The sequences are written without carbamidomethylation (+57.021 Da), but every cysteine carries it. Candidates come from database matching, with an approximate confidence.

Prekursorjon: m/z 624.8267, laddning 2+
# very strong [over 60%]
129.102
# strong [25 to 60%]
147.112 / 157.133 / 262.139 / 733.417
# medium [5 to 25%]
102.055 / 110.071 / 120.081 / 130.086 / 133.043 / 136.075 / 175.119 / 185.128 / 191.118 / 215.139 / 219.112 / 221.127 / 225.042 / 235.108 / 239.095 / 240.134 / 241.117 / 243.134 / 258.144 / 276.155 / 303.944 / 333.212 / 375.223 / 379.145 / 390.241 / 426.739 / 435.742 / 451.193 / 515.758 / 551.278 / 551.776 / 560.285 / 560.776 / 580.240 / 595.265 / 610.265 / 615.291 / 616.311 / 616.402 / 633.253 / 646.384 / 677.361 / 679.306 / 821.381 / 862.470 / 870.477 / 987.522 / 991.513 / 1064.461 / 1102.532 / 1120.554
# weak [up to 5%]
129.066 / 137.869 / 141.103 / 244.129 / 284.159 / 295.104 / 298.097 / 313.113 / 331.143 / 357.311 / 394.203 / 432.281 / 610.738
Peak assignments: 102.06: immonium E | 129.10: y1-H2O | 130.09: y1-NH3 | 147.11: y1 | 240.13: b2-H2O | 241.12: b2-NH3 | 244.13: y2-H2O | 258.14: b2 | 262.14: y2 | 375.22: y3 | 551.78: b9++ | 560.78: y9++ | 616.31: precursor-NH3++ | 616.40: y5 | 633.25: b5 | 862.47: y7 | 987.52: b8 | 991.51: y8 | 1120.55: y9
Top hit: KEEMDKLLDK
Conf.: near certain
Formula: C53H93N13O19S
Error: -3.4 ppm
Bonds covered: 7 of 9
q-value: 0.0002
Residues the ladder does not order: M4-D5, K6-L7

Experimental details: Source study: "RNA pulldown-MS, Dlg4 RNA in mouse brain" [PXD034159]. Taxon: Mus musculus. Experimental condition: material: brain lysate; extract: RNA pulldown eluate (biotin elution). Protein digestion was performed with trypsin. Acquisition was done on Q Exactive HF.